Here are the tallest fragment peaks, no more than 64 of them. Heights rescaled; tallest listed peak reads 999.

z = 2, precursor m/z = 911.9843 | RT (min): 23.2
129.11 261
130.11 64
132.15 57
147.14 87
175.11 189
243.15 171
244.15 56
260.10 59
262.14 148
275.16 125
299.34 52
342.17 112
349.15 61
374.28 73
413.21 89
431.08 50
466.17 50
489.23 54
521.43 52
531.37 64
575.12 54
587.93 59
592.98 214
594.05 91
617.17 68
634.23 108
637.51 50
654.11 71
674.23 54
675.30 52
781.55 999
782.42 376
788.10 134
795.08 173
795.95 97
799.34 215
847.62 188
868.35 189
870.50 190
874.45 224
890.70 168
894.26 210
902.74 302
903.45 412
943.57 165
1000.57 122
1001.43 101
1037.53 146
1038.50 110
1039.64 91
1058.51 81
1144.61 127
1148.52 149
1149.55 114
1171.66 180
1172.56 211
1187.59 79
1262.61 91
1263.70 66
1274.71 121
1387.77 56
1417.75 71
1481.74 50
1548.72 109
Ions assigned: {"y1 +K": 147.14, "y2 +K": 275.16, "y4 +TL": 489.23, "y8": 943.57, "y9 +D": 1058.51, "y10 +E": 1187.59, "y11 +S": 1274.71, "y12 +L": 1387.77, "y14++ +SS": 781.55, "b2 +FN": 262.14, "b3 +S": 349.15, "b14": 1548.72, "y1-H2O": 129.11, "b5-H2O": 531.37, "b13-H2O": 1417.75, "parent-H2O++": 902.74}
Peptide: FNSSLSEDGQRLTLKK
ID confidence: 99%
Modifications: none; Precursor mass error: -2.4 ppm; Intensity explained: 32%; Backbone bonds with an ion: 10 of 15

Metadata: The sample was digested using trypsin. Fragmentation: HCD; instrument: Orbitrap Fusion. The fragment scans are low resolution (about ±0.5 m/z).